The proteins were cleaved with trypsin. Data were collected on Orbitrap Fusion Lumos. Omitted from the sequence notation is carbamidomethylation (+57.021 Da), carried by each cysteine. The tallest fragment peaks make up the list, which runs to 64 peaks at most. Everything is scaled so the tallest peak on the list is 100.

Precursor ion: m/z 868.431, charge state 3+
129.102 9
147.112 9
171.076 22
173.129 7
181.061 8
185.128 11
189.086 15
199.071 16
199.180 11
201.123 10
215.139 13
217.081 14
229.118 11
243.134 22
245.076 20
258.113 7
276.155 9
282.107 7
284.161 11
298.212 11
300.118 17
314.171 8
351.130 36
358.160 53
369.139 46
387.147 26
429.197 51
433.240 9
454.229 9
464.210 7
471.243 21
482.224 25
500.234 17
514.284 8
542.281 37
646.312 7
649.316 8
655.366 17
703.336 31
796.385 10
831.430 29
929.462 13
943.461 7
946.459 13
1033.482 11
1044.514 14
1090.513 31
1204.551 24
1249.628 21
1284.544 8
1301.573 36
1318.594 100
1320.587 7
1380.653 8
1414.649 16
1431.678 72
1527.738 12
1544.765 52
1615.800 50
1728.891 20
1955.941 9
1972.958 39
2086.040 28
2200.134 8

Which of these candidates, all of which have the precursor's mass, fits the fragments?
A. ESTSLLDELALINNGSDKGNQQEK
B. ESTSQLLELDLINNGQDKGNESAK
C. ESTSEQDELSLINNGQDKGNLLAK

Answer: A

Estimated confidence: 0.99
Peak annotations: 147.11 = y1; 276.16 = y2; 646.31 = y5; 703.34 = y6; 831.43 = y7; 946.46 = y8; 1033.48 = y9; 1090.51 = y10; 1204.55 = y11; 1318.59 = y12; 1431.68 = y13; 1544.77 = y14; 1615.80 = y15; 1728.89 = y16; 929.46 = y17++; 1972.96 = y18; 2086.04 = y19; 217.08 = b2; 129.10 = y1-H2O; 1301.57 = y12-NH3; 1414.65 = y13-NH3; 1527.74 = y14-NH3; 1955.94 = y18-NH3; 199.07 = b2-H2O; 300.12 = b3-H2O; 387.15 = b4-H2O; 500.23 = b5-H2O; 189.09 = a2; 173.13 = internal SL-CO; 185.13 = internal LA; 201.12 = internal SL; 215.14 = internal EL-CO; 229.12 = internal LD; 243.13 = internal EL; 245.08 = internal DE; 298.21 = internal LAL; 314.17 = internal ELA; 358.16 = internal LDE; 429.20 = internal DELA; 471.24 = internal LLDE